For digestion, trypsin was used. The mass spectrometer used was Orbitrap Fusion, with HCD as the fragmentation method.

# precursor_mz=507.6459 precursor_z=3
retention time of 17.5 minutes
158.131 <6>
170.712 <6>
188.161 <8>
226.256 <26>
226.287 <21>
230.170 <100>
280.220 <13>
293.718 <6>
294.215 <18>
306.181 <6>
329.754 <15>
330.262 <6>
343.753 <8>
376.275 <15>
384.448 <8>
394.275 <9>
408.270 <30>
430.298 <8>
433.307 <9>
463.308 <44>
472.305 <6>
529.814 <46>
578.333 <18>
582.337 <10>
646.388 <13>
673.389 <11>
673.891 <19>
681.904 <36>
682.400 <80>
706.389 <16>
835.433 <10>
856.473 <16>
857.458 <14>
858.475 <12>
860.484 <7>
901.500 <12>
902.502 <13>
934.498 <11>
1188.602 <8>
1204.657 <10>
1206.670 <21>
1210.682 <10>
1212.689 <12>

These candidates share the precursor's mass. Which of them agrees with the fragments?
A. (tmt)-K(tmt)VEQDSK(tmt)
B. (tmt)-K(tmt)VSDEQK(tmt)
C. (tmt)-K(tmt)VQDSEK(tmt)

(tmt)-K(tmt)VEQDSK(tmt), choice A.

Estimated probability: 99%
Fragment matches:
- tag ion, 230.170
- b5++, 529.814
- y2+, 463.308
- b3++, 408.270
- y3+, 578.333
- b1++, 294.215
- y4+, 706.389
- y1+, 376.275
- y6+, 934.498
- y5+, 835.433
- b2++, 343.753
- b4++, 472.305